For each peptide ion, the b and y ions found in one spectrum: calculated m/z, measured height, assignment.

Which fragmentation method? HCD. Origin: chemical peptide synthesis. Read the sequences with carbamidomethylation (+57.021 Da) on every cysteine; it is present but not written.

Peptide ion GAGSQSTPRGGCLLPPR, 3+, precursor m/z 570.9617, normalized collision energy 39
[
mz 129.066 intensity 36 <b2>,
mz 175.119 intensity 52 <y1>,
mz 186.087 intensity 17 <b3>,
mz 272.172 intensity 11 <y2>,
mz 273.119 intensity 9 <b4>,
mz 369.224 intensity 63 <y3>,
mz 482.309 intensity 16 <y4>,
mz 513.287 intensity 2 <y9^2>,
mz 561.814 intensity 52 <y10^2>,
mz 595.393 intensity 5 <y5>,
mz 612.338 intensity 29 <y11^2>,
mz 655.854 intensity 100 <y12^2>,
mz 719.883 intensity 47 <y13^2>,
mz 763.399 intensity 24 <y14^2>,
mz 791.910 intensity 52 <y15^2>,
mz 812.445 intensity 4 <y7>,
mz 869.466 intensity 18 <y8>
]

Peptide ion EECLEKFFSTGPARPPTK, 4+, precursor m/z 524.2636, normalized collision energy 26
[
mz 147.113 intensity 4 <y1>,
mz 259.092 intensity 5 <b2>,
mz 308.847 intensity 2 <y9^3>,
mz 337.858 intensity 4 <y10^3>,
mz 383.732 intensity 13 <y7^2>,
mz 386.880 intensity 6 <y11^3>,
mz 412.243 intensity 26 <y8^2>,
mz 419.123 intensity 1 <b3>,
mz 435.903 intensity 3 <y12^3>,
mz 442.266 intensity 5 <y4>,
mz 462.767 intensity 28 <y9^2>,
mz 478.602 intensity 24 <y13^3>,
mz 506.283 intensity 100 <y10^2>,
mz 521.616 intensity 31 <y14^3>,
mz 542.244 intensity 1 <b8^2>,
mz 559.310 intensity 42 <y15^3>,
mz 579.817 intensity 39 <y11^2>,
mz 612.654 intensity 51 <y16^3>,
mz 653.351 intensity 16 <y12^2>,
mz 655.668 intensity 4 <y17^3>,
mz 669.404 intensity 1 <y6>,
mz 717.399 intensity 4 <y13^2>,
mz 766.457 intensity 4 <y7>,
mz 781.920 intensity 1 <y14^2>,
mz 789.345 intensity 1 <b6>,
mz 823.478 intensity 5 <y8>,
mz 924.526 intensity 1 <y9>,
mz 936.413 intensity 1 <b7>
]

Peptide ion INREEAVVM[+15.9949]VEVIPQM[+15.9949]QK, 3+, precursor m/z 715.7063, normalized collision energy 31
[
mz 147.113 intensity 7 <y1>,
mz 324.163 intensity 10 <y5^2>,
mz 406.717 intensity 3 <b7^2>,
mz 422.207 intensity 6 <y3>,
mz 456.251 intensity 6 <b8^2>,
mz 529.769 intensity 27 <b9^2>,
mz 550.265 intensity 2 <y4>,
mz 579.303 intensity 9 <b10^2>,
mz 642.321 intensity 5 <b5>,
mz 643.824 intensity 10 <b11^2>,
mz 647.318 intensity 100 <y5>,
mz 713.358 intensity 17 <b6>,
mz 716.881 intensity 9 <y12^2>,
mz 760.402 intensity 22 <y6>,
mz 812.426 intensity 42 <b7>,
mz 859.471 intensity 15 <y7>,
mz 911.495 intensity 41 <b8>,
mz 988.513 intensity 16 <y8>,
mz 1058.530 intensity 20 <b9>,
mz 1087.582 intensity 7 <y9>,
mz 1286.641 intensity 5 <b11>,
mz 1385.709 intensity 3 <b12>
]

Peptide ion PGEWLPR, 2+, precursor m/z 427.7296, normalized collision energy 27
[
mz 155.081 intensity 25 <b2>,
mz 175.119 intensity 4 <y1>,
mz 272.172 intensity 21 <y2>,
mz 284.124 intensity 22 <b3>,
mz 286.171 intensity 1 <y4^2>,
mz 385.256 intensity 15 <y3>,
mz 470.203 intensity 6 <b4>,
mz 571.335 intensity 40 <y4>,
mz 583.287 intensity 4 <b5>,
mz 680.340 intensity 1 <b6>,
mz 700.378 intensity 28 <y5>,
mz 757.399 intensity 100 <y6>
]

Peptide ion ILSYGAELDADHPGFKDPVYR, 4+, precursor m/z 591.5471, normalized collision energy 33
[
mz 175.119 intensity 10 <y1>,
mz 227.175 intensity 46 <b2>,
mz 267.655 intensity 8 <y4^2>,
mz 314.207 intensity 9 <b3>,
mz 338.182 intensity 4 <y2>,
mz 437.251 intensity 3 <y3>,
mz 534.303 intensity 100 <y4>,
mz 539.788 intensity 24 <y9^2>,
mz 605.329 intensity 5 <b6>,
mz 608.317 intensity 23 <y10^2>,
mz 649.330 intensity 8 <y5>,
mz 665.831 intensity 5 <y11^2>,
mz 701.349 intensity 26 <y12^2>,
mz 734.372 intensity 3 <b7>,
mz 758.863 intensity 43 <y13^2>,
mz 777.425 intensity 3 <y6>,
mz 815.405 intensity 40 <y14^2>,
mz 879.926 intensity 19 <y15^2>,
mz 915.439 intensity 11 <b17^2>,
mz 915.444 intensity 11 <y16^2>,
mz 943.955 intensity 55 <y17^2>,
mz 981.515 intensity 5 <y8>,
mz 1025.487 intensity 5 <y18^2>,
mz 1069.003 intensity 3 <y19^2>,
mz 1078.568 intensity 29 <y9>,
mz 1215.627 intensity 2 <y10>
]

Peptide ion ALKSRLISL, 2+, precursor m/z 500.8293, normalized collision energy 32
[
mz 132.102 intensity 33 <y1>,
mz 185.128 intensity 18 <b2>,
mz 219.134 intensity 35 <y2>,
mz 335.224 intensity 6 <b6^2>,
mz 391.766 intensity 9 <b7^2>,
mz 400.255 intensity 14 <b4>,
mz 408.769 intensity 41 <y7^2>,
mz 435.282 intensity 10 <b8^2>,
mz 465.311 intensity 14 <y8^2>,
mz 556.357 intensity 7 <b5>,
mz 601.403 intensity 5 <y5>,
mz 669.441 intensity 10 <b6>,
mz 688.435 intensity 74 <y6>,
mz 782.525 intensity 21 <b7>,
mz 816.530 intensity 100 <y7>,
mz 869.557 intensity 6 <b8>,
mz 929.614 intensity 6 <y8>
]

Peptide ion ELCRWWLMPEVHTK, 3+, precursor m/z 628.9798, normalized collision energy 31
[
mz 147.113 intensity 3 <y1>,
mz 243.134 intensity 3 <b2>,
mz 248.160 intensity 4 <y2>,
mz 355.695 intensity 35 <y6^2>,
mz 385.219 intensity 14 <y3>,
mz 421.215 intensity 5 <y7^2>,
mz 466.216 intensity 5 <b6^2>,
mz 484.288 intensity 12 <y4>,
mz 522.758 intensity 5 <b7^2>,
mz 559.266 intensity 3 <b4>,
mz 588.278 intensity 1 <b8^2>,
mz 613.330 intensity 6 <y5>,
mz 710.383 intensity 100 <y6>,
mz 741.887 intensity 2 <y11^2>,
mz 745.345 intensity 6 <b5>,
mz 819.389 intensity 1 <b12^2>,
mz 821.903 intensity 11 <y12^2>,
mz 841.424 intensity 22 <y7>,
mz 878.445 intensity 1 <y13^2>,
mz 931.424 intensity 19 <b6>,
mz 954.508 intensity 8 <y8>,
mz 1044.508 intensity 25 <b7>,
mz 1140.587 intensity 1 <y9>,
mz 1175.549 intensity 7 <b8>
]

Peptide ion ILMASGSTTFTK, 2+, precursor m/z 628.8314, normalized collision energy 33
[
mz 147.113 intensity 11 <y1>,
mz 227.175 intensity 100 <b2>,
mz 248.160 intensity 13 <y2>,
mz 358.216 intensity 9 <b3>,
mz 395.229 intensity 20 <y3>,
mz 429.253 intensity 2 <b4>,
mz 496.277 intensity 20 <y4>,
mz 597.324 intensity 11 <y5>,
mz 684.356 intensity 9 <y6>,
mz 741.378 intensity 26 <y7>,
mz 828.410 intensity 63 <y8>,
mz 899.447 intensity 68 <y9>,
mz 1030.487 intensity 77 <y10>,
mz 1143.571 intensity 12 <y11>
]

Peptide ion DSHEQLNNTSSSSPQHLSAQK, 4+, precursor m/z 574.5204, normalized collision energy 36
[
mz 147.113 intensity 43 <y1>,
mz 275.171 intensity 11 <y2>,
mz 299.117 intensity 5 <b5^2>,
mz 340.125 intensity 33 <b3>,
mz 342.195 intensity 9 <y6^2>,
mz 346.208 intensity 13 <y3>,
mz 412.680 intensity 7 <b7^2>,
mz 433.241 intensity 49 <y4>,
mz 454.751 intensity 60 <y8^2>,
mz 469.168 intensity 47 <b4>,
mz 469.702 intensity 7 <b8^2>,
mz 498.267 intensity 26 <y9^2>,
mz 520.226 intensity 8 <b9^2>,
mz 541.783 intensity 13 <y10^2>,
mz 546.325 intensity 35 <y5>,
mz 585.299 intensity 36 <y11^2>,
mz 597.226 intensity 100 <b5>,
mz 628.815 intensity 43 <y12^2>,
mz 679.339 intensity 9 <y13^2>,
mz 683.383 intensity 43 <y6>,
mz 710.310 intensity 56 <b6>,
mz 811.442 intensity 8 <y7>,
mz 824.353 intensity 36 <b7>,
mz 908.495 intensity 59 <y8>,
mz 938.396 intensity 12 <b8>,
mz 995.527 intensity 13 <y9>,
mz 1082.559 intensity 12 <y10>,
mz 1169.591 intensity 10 <y11>
]

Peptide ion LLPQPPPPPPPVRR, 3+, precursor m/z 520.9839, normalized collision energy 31
[
mz 175.119 intensity 8 <y1>,
mz 227.175 intensity 6 <b2>,
mz 312.701 intensity 1 <y5^2>,
mz 361.227 intensity 6 <y6^2>,
mz 409.753 intensity 8 <y7^2>,
mz 452.287 intensity 1 <b4>,
mz 458.280 intensity 37 <y8^2>,
mz 506.806 intensity 30 <y9^2>,
mz 527.341 intensity 2 <y4>,
mz 549.340 intensity 1 <b5>,
mz 555.333 intensity 100 <y10^2>,
mz 619.362 intensity 1 <y11^2>,
mz 624.394 intensity 2 <y5>,
mz 667.888 intensity 12 <y12^2>,
mz 721.447 intensity 3 <y6>,
mz 818.500 intensity 2 <y7>,
mz 915.552 intensity 5 <y8>,
mz 1012.605 intensity 1 <y9>
]

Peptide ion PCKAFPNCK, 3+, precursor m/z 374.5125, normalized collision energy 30
[
mz 147.113 intensity 20 <y1>,
mz 258.091 intensity 17 <b2>,
mz 259.623 intensity 39 <y4^2>,
mz 302.649 intensity 12 <b5^2>,
mz 307.143 intensity 40 <y2>,
mz 386.186 intensity 9 <b3>,
mz 421.186 intensity 40 <y3>,
mz 457.223 intensity 19 <b4>,
mz 512.739 intensity 18 <y8^2>,
mz 518.239 intensity 100 <y4>,
mz 604.291 intensity 6 <b5>,
mz 665.308 intensity 11 <y5>,
mz 736.345 intensity 9 <y6>
]

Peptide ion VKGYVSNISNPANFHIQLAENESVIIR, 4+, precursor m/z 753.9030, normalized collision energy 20
[
mz 175.119 intensity 8 <y1>,
mz 228.171 intensity 4 <b2>,
mz 288.203 intensity 9 <y2>,
mz 294.197 intensity 2 <y5^2>,
mz 374.703 intensity 4 <b7^2>,
mz 401.287 intensity 24 <y3>,
mz 415.740 intensity 8 <y7^2>,
mz 431.245 intensity 10 <b8^2>,
mz 448.255 intensity 4 <b4>,
mz 474.761 intensity 15 <b9^2>,
mz 480.261 intensity 7 <y8^2>,
mz 500.355 intensity 17 <y4>,
mz 531.783 intensity 15 <b10^2>,
mz 547.324 intensity 5 <b5>,
mz 572.322 intensity 2 <y10^2>,
mz 581.306 intensity 2 <b16^3>,
mz 587.388 intensity 47 <y5>,
mz 615.828 intensity 3 <b12^2>,
mz 623.992 intensity 4 <b17^3>,
mz 634.356 intensity 5 <b6>,
mz 636.351 intensity 3 <y11^2>,
mz 651.018 intensity 32 <y17^3>,
mz 661.686 intensity 6 <b18^3>,
mz 685.365 intensity 6 <b19^3>,
mz 689.032 intensity 8 <y18^3>,
mz 716.430 intensity 12 <y6>,
mz 718.043 intensity 2 <y19^3>,
mz 728.380 intensity 4 <b20^3>,
mz 746.383 intensity 12 <b14^2>,
mz 748.399 intensity 52 <b7>,
mz 755.738 intensity 2 <y20^3>,
mz 766.394 intensity 5 <b21^3>,
mz 809.408 intensity 17 <b22^3>,
mz 830.473 intensity 15 <y7>,
mz 834.957 intensity 3 <y14^2>,
mz 838.419 intensity 4 <b23^3>,
mz 861.483 intensity 19 <b8>,
mz 871.442 intensity 5 <b24^3>,
mz 891.979 intensity 11 <y15^2>,
mz 927.497 intensity 8 <y16^2>,
mz 929.147 intensity 3 <y25^3>,
mz 935.484 intensity 11 <b17^2>,
mz 948.515 intensity 11 <b9>,
mz 959.516 intensity 12 <y8>,
mz 976.023 intensity 100 <y17^2>,
mz 992.026 intensity 13 <b18^2>,
mz 1027.545 intensity 18 <b19^2>,
mz 1030.553 intensity 3 <y9>,
mz 1033.045 intensity 29 <y18^2>,
mz 1062.558 intensity 17 <b10>,
mz 1076.561 intensity 25 <y19^2>,
mz 1092.066 intensity 13 <b20^2>,
mz 1149.087 intensity 4 <b21^2>,
mz 1213.609 intensity 4 <b22^2>
]

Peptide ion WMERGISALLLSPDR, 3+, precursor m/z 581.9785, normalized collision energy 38
[
mz 175.119 intensity 53 <y1>,
mz 194.103 intensity 4 <y3^2>,
mz 237.619 intensity 1 <y4^2>,
mz 290.146 intensity 4 <y2>,
mz 318.127 intensity 2 <b2>,
mz 387.192 intensity 35 <b6^2>,
mz 387.199 intensity 35 <y3>,
mz 430.708 intensity 2 <b7^2>,
mz 466.226 intensity 2 <b8^2>,
mz 474.231 intensity 86 <y4>,
mz 587.315 intensity 100 <y5>,
mz 603.271 intensity 4 <b4>,
mz 649.383 intensity 1 <y12^2>,
mz 660.292 intensity 3 <b5>,
mz 700.399 intensity 46 <y6>,
mz 713.904 intensity 4 <y13^2>,
mz 773.376 intensity 3 <b6>,
mz 779.424 intensity 7 <y14^2>,
mz 813.483 intensity 8 <y7>,
mz 860.408 intensity 9 <b7>,
mz 884.520 intensity 2 <y8>,
mz 931.445 intensity 46 <b8>,
mz 971.552 intensity 4 <y9>,
mz 1044.530 intensity 34 <b9>,
mz 1157.614 intensity 9 <b10>
]